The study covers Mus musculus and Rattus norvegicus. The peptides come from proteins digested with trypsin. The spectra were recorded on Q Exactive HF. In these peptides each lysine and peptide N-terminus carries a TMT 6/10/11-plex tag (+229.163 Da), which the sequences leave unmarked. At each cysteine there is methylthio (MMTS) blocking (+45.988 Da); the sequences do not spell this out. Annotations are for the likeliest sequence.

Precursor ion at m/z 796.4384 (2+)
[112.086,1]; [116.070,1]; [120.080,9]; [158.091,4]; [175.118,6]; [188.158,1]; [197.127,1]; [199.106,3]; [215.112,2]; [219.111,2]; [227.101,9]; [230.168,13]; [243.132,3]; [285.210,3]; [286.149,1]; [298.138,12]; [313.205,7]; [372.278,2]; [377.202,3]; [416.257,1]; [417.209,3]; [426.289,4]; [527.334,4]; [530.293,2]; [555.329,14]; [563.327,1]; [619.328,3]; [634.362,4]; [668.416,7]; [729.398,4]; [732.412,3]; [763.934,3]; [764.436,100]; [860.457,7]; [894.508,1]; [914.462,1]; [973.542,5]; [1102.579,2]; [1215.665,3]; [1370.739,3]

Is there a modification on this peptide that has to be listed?
Yes, list oxidation on M1.

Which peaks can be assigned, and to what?
imm(R-NH3) at 112.086 | imm(F) at 120.080 | y_1-NH3 at 158.091 | y_1 at 175.118 | y_2-NH3 at 215.112 | intact tag at 230.168 | y_3-NH3 at 286.149 | int PEA at 298.138 | b_1 at 377.202 | y_4 at 416.257 | b_2-CH4SO at 426.289 | b_3-CH4SO at 555.329 | y_5 at 563.327 | b_3 at 619.328 | y_6 at 634.362 | b_4-CH4SO at 668.416 | b_4 at 732.412 | prec-CH4SO^2 at 764.436 | y_8 at 860.457 | b_6-CH4SO at 894.508 | y_9 at 973.542 | y_10 at 1102.579 | y_11 at 1215.665

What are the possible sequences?
M(+15.99)LELPEAFLAGR
ID confidence: 0.99
Runners-up: none in contention

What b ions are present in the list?
b1, b3 and b4.

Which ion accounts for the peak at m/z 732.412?
At m/z 732.412 the ion is b_4, which denotes the first 4 residues (MLEL), charge 1+.

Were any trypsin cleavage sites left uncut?
None present.

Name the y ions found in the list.
y1, y4, y5, y6, y8, y9, y10 and y11.